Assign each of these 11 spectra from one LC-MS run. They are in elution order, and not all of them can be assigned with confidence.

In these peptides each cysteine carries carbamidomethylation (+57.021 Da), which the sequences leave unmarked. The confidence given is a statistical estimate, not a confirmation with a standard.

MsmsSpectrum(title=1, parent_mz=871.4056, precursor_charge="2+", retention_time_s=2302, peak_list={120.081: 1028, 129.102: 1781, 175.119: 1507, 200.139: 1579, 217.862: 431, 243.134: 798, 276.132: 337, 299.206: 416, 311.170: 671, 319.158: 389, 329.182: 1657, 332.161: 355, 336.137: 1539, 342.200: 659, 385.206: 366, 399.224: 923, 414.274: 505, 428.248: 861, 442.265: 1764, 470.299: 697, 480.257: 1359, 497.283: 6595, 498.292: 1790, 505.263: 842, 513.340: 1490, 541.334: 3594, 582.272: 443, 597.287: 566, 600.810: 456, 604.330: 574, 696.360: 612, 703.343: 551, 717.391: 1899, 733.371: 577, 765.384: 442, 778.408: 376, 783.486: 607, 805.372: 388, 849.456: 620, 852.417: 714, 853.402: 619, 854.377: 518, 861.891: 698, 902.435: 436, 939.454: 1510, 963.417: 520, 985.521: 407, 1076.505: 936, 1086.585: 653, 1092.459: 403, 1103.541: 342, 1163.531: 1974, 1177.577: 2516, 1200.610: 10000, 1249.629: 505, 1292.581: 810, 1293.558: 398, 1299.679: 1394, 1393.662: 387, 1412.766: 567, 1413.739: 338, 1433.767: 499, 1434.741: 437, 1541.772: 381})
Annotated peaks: 175.119 = y1 | 765.384 = y6 | 852.417 = y7 | 939.454 = y8 | 1076.505 = y9 | 1163.531 = y10 | 582.272 = y10++ | 1292.581 = y11 | 703.343 = y12++ | 805.372 = y14++ | 336.137 = b3 | 861.891 = prec-H2O++ | 120.081 = imm(F)
Ranking:
  MGFLESHSSEFNVTR as its M+1 isotope	near certain
Modifications: none | Elemental formula: C75H113N21O25S | Bond coverage: 9 of 14 | Neutral mass: 1740.797 Da (M+1 peak)

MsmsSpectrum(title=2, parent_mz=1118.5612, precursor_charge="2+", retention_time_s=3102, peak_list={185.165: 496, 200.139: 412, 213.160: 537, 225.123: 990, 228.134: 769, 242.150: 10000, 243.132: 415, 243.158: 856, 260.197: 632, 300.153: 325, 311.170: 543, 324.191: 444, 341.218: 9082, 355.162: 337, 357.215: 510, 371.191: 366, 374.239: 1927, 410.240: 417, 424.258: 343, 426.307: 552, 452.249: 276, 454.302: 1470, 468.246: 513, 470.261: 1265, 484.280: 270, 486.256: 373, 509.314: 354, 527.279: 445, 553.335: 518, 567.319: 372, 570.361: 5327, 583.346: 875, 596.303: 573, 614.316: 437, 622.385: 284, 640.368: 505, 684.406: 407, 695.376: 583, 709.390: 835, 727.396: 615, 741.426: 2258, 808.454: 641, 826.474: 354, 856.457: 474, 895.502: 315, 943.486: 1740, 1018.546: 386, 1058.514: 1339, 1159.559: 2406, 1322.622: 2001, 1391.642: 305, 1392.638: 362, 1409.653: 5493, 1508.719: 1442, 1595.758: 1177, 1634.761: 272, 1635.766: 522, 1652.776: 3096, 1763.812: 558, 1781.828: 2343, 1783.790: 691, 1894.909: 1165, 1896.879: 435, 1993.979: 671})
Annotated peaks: 260.197 = y2 | 374.239 = y3 | 570.361 = y5 | 684.406 = y6 | 741.426 = y7 | 856.457 = y8 | 943.486 = y9 | 1058.514 = y10 | 1159.559 = y11 | 1322.622 = y12 | 1409.653 = y13 | 1508.719 = y14 | 1595.758 = y15 | 1652.776 = y16 | 1781.828 = y17 | 1894.909 = y18 | 1993.979 = y19 | 242.150 = b2 | 341.218 = b3 | 454.302 = b4 | 583.346 = b5 | 640.368 = b6 | 727.396 = b7 | 826.474 = b8 | 357.215 = y3-NH3 | 553.335 = y5-NH3 | 1391.642 = y13-H2O | 1392.638 = y13-NH3 | 1634.761 = y16-H2O | 1635.766 = y16-NH3 | 1763.812 = y17-H2O | 225.123 = b2-NH3 | 324.191 = b3-NH3 | 709.390 = b7-H2O | 808.454 = b8-H2O | 426.307 = a4 | 185.165 = int VI-CO | 200.139 = int QV-CO | 213.160 = int VI | 228.134 = int QV | 243.132 = int IE | 300.153 = int IEG | 311.170 = int NPV | 424.258 = int PVNL | 470.261 = int QVIE
Ranking:
  IQVIEGSVSYTDSDGNPVNLK as its M+1 isotope	near certain
Modifications: none | Elemental formula: C96H155N25O36 | Bond coverage: 17 of 20 | Neutral mass: 2235.108 Da (M+1 peak)

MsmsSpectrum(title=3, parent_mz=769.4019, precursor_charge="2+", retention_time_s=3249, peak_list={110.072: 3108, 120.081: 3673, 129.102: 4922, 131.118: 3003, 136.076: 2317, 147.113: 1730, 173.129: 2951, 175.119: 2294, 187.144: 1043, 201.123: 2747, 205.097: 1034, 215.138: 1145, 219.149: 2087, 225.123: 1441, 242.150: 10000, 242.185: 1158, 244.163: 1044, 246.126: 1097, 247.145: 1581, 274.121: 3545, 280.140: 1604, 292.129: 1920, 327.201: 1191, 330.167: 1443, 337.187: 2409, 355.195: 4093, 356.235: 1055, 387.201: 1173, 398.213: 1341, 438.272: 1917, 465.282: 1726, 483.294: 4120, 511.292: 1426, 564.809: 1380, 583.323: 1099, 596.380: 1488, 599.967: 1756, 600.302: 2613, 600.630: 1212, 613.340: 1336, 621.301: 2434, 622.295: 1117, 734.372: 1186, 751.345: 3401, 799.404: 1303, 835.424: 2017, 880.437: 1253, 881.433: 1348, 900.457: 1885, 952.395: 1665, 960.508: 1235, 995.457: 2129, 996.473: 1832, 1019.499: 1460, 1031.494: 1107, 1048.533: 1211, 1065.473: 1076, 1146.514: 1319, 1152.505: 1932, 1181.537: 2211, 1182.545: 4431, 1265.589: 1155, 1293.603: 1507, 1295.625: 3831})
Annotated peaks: 147.113 = y1 | 398.213 = y3 | 511.292 = y4 | 1019.499 = y8 | 205.097 = b2 | 292.129 = b3 | 129.102 = y1-H2O | 274.121 = b3-H2O | 387.201 = b4-H2O | 110.072 = imm(H) | 120.081 = imm(F) | 136.076 = imm(Y)
Ranking:
  FGSLIDVYMLHNK as its M+1 isotope	likely
Neutral mass: 1536.789 Da (M+1 peak)

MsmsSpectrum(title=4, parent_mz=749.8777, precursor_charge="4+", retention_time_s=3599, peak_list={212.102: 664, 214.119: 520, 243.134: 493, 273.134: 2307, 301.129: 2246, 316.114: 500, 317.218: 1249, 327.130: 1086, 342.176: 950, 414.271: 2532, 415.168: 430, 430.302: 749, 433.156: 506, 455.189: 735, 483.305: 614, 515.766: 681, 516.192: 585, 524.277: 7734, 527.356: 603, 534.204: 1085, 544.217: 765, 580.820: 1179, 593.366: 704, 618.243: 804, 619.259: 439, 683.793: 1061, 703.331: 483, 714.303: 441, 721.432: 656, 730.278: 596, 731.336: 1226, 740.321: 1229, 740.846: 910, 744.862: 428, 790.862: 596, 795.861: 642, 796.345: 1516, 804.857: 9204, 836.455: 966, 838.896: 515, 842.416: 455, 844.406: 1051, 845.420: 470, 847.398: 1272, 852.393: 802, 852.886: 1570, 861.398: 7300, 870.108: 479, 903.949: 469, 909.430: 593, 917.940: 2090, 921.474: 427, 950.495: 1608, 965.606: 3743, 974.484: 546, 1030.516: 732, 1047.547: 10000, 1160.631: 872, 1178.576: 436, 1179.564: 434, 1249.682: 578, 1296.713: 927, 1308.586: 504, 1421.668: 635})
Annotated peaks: 317.218 = y3 | 430.302 = y4 | 593.366 = y5 | 836.455 = y7 | 950.495 = y8 | 1047.547 = y9 | 524.277 = y9++ | 1160.631 = y10 | 580.820 = y10++ | 301.129 = b2 | 415.168 = b3 | 544.217 = b4 | 730.278 = b6 | 683.793 = b12++ | 804.857 = b14++ | 861.398 = b15++ | 917.940 = b16++ | 974.484 = b17++ | 1030.516 = y9-NH3 | 515.766 = y9-NH3++ | 731.336 = b13-H2O++ | 796.345 = b14-NH3++ | 852.393 = b15-H2O++ | 852.886 = b15-NH3++ | 909.430 = b16-NH3++ | 273.134 = a2 | 212.102 = int PN | 243.134 = int EI | 316.114 = int EAD | 327.130 = int PND | 455.189 = int PNDQ
Ranking:
  NWNEADGKHNAEIEIILPNDQYLLGK as its M+2 isotope	near certain
Modifications: none | Elemental formula: C133H204N36O43 | Bond coverage: 14 of 25 | Neutral mass: 2995.482 Da (M+2 peak)

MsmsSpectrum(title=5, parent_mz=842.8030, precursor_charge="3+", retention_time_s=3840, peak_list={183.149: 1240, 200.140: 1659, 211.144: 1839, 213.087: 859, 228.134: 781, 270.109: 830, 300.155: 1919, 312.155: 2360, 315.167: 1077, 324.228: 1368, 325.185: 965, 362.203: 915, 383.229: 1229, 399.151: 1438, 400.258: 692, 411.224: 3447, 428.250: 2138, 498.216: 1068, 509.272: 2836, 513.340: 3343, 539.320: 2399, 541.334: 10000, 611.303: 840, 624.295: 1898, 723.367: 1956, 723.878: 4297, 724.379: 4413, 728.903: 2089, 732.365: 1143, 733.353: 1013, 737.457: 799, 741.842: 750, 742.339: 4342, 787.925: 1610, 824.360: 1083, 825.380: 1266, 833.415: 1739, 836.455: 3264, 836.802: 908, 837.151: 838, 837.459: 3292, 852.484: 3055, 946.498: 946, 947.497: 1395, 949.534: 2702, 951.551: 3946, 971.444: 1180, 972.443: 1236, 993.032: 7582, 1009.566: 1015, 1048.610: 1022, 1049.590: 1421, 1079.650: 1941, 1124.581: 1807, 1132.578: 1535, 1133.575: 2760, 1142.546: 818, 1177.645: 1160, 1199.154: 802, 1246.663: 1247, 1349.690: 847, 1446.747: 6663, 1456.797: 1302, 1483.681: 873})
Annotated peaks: 362.203 = y4 | 509.272 = y5 | 624.295 = y6 | 723.367 = y7 | 836.455 = y8 | 949.534 = y9 | 1048.610 = y10 | 1177.645 = y11 | 1349.690 = y13 | 1446.747 = y14 | 723.878 = y14++ | 787.925 = y15++ | 837.459 = y16++ | 993.032 = y19++ | 1199.154 = y23++ | 315.167 = b3 | 428.250 = b4 | 541.334 = b5 | 737.457 = b7 | 852.484 = b8 | 951.551 = b9 | 1079.650 = b10 | 411.224 = b4-NH3 | 400.258 = a4 | 513.340 = a5 | 183.149 = int IP-CO | 211.144 = int IP | 270.109 = int PGD | 300.155 = int GEL | 312.155 = int PVD | 324.228 = int LIP | 399.151 = int PGDE | 498.216 = int PGDEV | 539.320 = int PVDVK | 611.303 = int PGDEVI | 724.379 = y14++ isotope
Ranking:
  KGELIPVDVKPGDEVILVDFGGTK as its M+1 isotope	near certain
Modifications: none | Elemental formula: C115H189N27O36 | Bond coverage: 17 of 23 | Neutral mass: 2525.387 Da (M+1 peak)

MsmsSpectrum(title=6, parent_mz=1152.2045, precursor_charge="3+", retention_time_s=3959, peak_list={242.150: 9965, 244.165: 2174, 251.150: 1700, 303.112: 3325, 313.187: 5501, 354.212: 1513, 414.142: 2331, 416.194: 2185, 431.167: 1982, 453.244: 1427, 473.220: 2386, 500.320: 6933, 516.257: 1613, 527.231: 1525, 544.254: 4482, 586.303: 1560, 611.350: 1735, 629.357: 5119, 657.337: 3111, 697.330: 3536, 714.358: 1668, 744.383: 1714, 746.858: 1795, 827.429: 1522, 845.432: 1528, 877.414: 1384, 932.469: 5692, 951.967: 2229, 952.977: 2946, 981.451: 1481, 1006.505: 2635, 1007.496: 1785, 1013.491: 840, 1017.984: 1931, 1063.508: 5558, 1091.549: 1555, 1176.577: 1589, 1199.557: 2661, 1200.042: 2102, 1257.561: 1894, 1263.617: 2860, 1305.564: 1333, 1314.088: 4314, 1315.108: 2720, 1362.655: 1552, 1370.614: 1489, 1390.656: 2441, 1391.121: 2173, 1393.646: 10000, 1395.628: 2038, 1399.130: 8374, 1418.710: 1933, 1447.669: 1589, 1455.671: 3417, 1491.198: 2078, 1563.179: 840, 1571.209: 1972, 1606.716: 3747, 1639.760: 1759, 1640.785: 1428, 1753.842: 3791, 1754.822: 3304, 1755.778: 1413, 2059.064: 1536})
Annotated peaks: 500.320 = y4 | 629.357 = y5 | 744.383 = y6 | 845.432 = y7 | 932.469 = y8 | 1063.508 = y9 | 1176.577 = y10 | 1393.646 = y12 | 697.330 = y12++ | 746.858 = y13++ | 1639.760 = y14 | 1753.842 = y15 | 877.414 = y15++ | 1199.557 = y21++ | 1314.088 = y23++ | 1370.614 = y24++ | 1399.130 = y25++ | 1455.671 = y26++ | 1491.198 = y27++ | 1571.209 = y28++ | 1606.716 = y29++ | 242.150 = b2 | 313.187 = b3 | 473.220 = b4 | 544.254 = b5 | 657.337 = b6 | 714.358 = b7 | 827.429 = b8 | 611.350 = y5-H2O | 1305.564 = y23-NH3++ | 1390.656 = y25-NH3++ | 527.231 = b5-NH3 | 516.257 = a5 | 303.112 = int ACA | 354.212 = int PQK | 416.194 = int ACAL | 431.167 = int QACA
Ranking:
  IQACALGLNDSNENSINFVGCIMSTDEPQKK as its M+1 isotope	near certain
Modifications: only the fixed ones | Elemental formula: C143H233N41O52S3 | Bond coverage: 19 of 30 | Neutral mass: 3453.592 Da (M+1 peak)

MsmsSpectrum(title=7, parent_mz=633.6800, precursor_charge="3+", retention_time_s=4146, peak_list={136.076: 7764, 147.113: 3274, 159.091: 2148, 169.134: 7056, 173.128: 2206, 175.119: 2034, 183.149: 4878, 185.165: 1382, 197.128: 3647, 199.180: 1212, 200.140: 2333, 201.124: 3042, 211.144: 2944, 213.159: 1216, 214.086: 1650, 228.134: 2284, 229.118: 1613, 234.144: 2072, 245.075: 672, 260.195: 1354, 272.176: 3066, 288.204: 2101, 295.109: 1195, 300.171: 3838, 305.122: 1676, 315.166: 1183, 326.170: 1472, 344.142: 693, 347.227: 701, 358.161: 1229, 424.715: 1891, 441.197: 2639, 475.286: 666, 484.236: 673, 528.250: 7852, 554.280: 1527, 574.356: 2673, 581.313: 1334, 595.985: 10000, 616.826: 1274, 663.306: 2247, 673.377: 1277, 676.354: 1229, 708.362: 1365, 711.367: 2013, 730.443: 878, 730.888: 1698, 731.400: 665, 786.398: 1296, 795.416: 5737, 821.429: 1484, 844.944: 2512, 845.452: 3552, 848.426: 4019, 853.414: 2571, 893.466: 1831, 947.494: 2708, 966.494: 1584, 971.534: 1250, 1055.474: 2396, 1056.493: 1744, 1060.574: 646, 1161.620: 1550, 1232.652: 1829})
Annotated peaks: none made
Ranking: none found
Neutral mass: 1898.018 Da

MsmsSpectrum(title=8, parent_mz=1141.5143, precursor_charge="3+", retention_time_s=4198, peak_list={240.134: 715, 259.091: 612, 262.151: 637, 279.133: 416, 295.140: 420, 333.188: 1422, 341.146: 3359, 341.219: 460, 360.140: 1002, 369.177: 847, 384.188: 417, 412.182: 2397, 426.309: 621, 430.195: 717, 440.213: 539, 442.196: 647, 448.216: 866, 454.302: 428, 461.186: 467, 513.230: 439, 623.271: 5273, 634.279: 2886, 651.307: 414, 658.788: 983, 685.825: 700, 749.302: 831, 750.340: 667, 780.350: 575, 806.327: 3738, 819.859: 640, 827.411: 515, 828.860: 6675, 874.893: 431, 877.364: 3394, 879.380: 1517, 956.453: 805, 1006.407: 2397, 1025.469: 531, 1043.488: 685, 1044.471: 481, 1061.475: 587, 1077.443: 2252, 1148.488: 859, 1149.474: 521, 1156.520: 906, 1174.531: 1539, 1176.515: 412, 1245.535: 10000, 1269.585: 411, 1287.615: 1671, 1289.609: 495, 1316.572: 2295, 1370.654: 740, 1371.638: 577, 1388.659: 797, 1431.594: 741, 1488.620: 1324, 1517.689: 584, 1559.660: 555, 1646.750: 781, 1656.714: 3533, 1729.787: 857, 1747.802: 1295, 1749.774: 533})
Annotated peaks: 262.151 = y2 | 333.188 = y3 | 448.216 = y4 | 634.279 = y6 | 749.302 = y7 | 806.327 = y8 | 877.364 = y9 | 1006.407 = y10 | 1077.443 = y11 | 1148.488 = y12 | 1245.535 = y13 | 623.271 = y13++ | 1316.572 = y14 | 658.788 = y14++ | 1431.594 = y15 | 1488.620 = y16 | 1559.660 = y17 | 341.219 = b4 | 454.302 = b5 | 827.411 = b8 | 956.453 = b9 | 1043.488 = b10 | 1174.531 = b11 | 1287.615 = b12 | 1388.659 = b13 | 1646.750 = b15 | 1747.802 = b16 | 1025.469 = b10-H2O | 1156.520 = b11-H2O | 1370.654 = b13-H2O | 1729.787 = b16-H2O | 426.309 = a5 | 240.134 = int APA | 259.091 = int EE | 341.146 = int GDAP | 360.140 = int TEE | 369.177 = int PAAE | 440.213 = int PAAEA | 461.186 = int TEET
Ranking:
  LGLGIDEEESMLTEETP(ox)AGDAPAAEAGDGEDASR as its M+3 isotope	very likely
Modifications: oxidation on P17 | Elemental formula: C138H219N37O62S | Bond coverage: 25 of 33 | Neutral mass: 3421.521 Da (M+3 peak)

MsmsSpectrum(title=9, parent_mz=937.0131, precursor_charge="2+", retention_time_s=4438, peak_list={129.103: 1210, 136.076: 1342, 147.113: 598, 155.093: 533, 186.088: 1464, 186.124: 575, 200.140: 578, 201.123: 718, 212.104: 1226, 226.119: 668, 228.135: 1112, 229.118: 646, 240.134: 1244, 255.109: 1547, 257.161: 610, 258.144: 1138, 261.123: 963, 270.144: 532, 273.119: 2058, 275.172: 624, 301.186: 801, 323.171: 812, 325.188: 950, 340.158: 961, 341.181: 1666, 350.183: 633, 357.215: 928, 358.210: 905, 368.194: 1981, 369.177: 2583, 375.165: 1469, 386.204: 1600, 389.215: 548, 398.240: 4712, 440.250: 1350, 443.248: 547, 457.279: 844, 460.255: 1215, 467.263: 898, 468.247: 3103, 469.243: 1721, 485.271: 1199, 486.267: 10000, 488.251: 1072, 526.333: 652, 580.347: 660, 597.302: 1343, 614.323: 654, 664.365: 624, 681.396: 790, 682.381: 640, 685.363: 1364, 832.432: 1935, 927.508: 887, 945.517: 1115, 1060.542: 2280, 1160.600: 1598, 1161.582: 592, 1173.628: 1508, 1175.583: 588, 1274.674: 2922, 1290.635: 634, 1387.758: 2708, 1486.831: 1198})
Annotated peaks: 147.113 = y1 | 275.172 = y2 | 389.215 = y3 | 486.267 = y4 | 614.323 = y5 | 685.363 = y6 | 832.432 = y7 | 945.517 = y8 | 1060.542 = y9 | 1173.628 = y10 | 1274.674 = y11 | 1387.758 = y12 | 1486.831 = y13 | 186.088 = b2 | 273.119 = b3 | 386.204 = b4 | 485.271 = b5 | 927.508 = b9 | 129.103 = y1-H2O | 257.161 = y2-H2O | 258.144 = y2-NH3 | 469.243 = y4-NH3 | 597.302 = y5-NH3 | 255.109 = b3-H2O | 368.194 = b4-H2O | 369.177 = b4-NH3 | 467.263 = b5-H2O | 468.247 = b5-NH3 | 580.347 = b6-H2O | 681.396 = b7-H2O | 682.381 = b7-NH3 | 358.210 = a4 | 457.279 = a5 | 201.123 = int SI | 212.104 = int PN | 226.119 = int QP | 229.118 = int ID | 357.215 = int GSIV | 443.248 = int LTID | 460.255 = int IFAQ
Ranking:
  QGSIVLTIDIFAQPNQK as its M+1 isotope	near certain
Modifications: none | Elemental formula: C84H138N22O26 | Bond coverage: 15 of 16 | Neutral mass: 1872.012 Da (M+1 peak)

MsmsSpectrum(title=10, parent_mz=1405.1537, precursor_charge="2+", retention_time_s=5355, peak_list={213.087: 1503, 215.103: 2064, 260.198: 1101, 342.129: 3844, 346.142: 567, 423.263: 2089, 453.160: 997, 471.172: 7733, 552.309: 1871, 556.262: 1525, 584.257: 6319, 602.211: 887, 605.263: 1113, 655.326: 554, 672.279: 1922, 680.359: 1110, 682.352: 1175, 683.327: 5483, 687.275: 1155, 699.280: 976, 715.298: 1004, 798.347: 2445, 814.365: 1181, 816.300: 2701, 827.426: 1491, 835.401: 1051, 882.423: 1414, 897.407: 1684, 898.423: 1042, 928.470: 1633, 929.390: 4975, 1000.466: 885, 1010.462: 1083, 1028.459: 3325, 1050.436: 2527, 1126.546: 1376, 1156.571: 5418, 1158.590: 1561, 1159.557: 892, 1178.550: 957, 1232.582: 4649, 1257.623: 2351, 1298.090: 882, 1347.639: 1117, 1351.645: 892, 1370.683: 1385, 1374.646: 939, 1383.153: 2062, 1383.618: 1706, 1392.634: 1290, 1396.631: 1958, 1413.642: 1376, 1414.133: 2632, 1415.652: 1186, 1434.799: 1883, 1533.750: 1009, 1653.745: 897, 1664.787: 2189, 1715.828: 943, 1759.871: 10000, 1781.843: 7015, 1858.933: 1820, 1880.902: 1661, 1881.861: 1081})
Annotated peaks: none made
Ranking: no peptide assigned
Neutral mass: 2808.293 Da

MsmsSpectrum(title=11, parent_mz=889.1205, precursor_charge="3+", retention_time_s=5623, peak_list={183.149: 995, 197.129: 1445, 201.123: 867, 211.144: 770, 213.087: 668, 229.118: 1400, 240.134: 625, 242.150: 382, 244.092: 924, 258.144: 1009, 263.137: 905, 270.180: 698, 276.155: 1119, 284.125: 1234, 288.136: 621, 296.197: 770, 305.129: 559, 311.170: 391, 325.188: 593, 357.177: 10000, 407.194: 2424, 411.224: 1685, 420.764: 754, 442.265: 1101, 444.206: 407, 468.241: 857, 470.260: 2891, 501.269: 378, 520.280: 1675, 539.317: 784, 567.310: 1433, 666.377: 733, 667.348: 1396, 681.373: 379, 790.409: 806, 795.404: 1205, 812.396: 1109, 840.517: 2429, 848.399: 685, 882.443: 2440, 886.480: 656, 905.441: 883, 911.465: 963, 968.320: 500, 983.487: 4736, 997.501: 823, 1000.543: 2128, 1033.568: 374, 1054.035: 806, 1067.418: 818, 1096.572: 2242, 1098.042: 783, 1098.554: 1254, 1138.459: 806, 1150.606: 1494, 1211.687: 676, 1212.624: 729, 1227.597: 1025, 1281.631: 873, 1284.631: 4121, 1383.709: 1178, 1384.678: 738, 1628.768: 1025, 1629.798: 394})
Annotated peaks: 276.155 = y2 | 407.194 = y3 | 520.280 = y4 | 667.348 = y5 | 795.404 = y6 | 882.443 = y7 | 983.487 = y8 | 1096.572 = y9 | 1227.597 = y10 | 1284.631 = y11 | 1383.709 = y12 | 1628.768 = y15 | 1098.042 = y21++ | 229.118 = b2 | 357.177 = b3 | 470.260 = b4 | 567.310 = b5 | 666.377 = b6 | 1150.606 = b12 | 1281.631 = b13 | 258.144 = y2-H2O | 201.123 = a2 | 442.265 = a4 | 539.317 = a5 | 183.149 = int IP-CO | 197.129 = int PV | 211.144 = int IP | 242.150 = int QI | 244.092 = int DQ | 288.136 = int GMV | 296.197 = int PVV | 411.224 = int PVVD | 468.241 = int PVVDG
Ranking:
  LDQIPVVDGVGGMVGMLTSQFLMEK as its M+1 isotope	near certain
Modifications: none | Elemental formula: C117H194N28O36S3 | Bond coverage: 18 of 24 | Neutral mass: 2664.340 Da (M+1 peak)

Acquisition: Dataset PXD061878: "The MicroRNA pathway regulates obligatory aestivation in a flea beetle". Source species: Psylliodes chrysocephalus. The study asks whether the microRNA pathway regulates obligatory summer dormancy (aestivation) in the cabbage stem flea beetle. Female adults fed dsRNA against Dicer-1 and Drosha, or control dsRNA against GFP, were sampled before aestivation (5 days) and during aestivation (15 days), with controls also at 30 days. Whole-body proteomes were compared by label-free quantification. Experimental condition: material: whole body, adult females (pool of 4). The digest was prepared with trypsin. These are HCD spectra acquired on Q Exactive.